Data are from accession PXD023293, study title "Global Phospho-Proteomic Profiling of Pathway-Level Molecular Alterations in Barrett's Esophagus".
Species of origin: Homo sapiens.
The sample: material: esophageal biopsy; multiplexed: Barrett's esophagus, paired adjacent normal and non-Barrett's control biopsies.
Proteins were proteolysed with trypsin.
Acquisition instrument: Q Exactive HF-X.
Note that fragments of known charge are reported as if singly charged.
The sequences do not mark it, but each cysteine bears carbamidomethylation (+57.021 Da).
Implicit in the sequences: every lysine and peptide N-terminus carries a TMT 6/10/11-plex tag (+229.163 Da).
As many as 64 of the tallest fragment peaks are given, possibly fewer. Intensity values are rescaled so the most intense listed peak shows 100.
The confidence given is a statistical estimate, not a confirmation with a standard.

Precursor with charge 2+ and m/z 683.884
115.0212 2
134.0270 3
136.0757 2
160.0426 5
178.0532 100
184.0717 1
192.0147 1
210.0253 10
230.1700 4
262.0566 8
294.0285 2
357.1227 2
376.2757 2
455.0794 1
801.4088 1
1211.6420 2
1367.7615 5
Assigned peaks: [(376.2757, "y1"), (230.1700, "cleaved tag")]
Putative IDs:
  EELDFQK: 60%
  other: 40%